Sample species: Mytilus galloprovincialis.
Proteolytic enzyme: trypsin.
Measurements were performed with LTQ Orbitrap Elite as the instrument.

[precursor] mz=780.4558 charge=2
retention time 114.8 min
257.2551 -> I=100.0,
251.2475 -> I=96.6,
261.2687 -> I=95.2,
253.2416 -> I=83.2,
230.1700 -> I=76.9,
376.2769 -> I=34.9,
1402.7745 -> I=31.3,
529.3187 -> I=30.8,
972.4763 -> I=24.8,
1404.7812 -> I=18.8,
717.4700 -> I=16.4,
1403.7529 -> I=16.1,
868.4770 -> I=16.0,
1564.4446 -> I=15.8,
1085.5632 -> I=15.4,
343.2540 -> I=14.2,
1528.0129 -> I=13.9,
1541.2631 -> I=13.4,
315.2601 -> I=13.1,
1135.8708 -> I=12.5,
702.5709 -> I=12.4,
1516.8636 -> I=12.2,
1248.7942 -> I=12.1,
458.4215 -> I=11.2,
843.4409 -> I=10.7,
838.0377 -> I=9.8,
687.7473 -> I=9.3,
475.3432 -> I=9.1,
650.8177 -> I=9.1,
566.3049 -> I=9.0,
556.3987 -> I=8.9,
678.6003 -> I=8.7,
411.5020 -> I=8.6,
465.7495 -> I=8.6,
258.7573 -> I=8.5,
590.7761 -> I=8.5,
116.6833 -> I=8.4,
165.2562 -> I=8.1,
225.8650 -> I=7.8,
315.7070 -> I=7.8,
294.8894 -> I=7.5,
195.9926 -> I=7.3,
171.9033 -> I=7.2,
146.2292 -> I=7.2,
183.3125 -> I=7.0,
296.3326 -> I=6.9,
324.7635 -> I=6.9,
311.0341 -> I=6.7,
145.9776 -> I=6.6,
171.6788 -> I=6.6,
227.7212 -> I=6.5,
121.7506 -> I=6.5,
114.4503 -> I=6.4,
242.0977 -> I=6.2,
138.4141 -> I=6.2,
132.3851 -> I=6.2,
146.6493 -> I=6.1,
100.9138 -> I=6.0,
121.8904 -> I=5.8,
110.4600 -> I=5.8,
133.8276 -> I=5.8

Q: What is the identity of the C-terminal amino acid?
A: Lysine (K).

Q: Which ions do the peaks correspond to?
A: y1 (376.28); y2 (475.34); y4 (717.47); b1 (343.25); b3 (529.32); b6 (843.44); b7 (972.48); b8 (1085.56); a1 (315.26); tag ion (230.17)

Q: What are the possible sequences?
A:
#1 [TMT6plex]-LADAQDEIVK[TMT6plex]: 0.99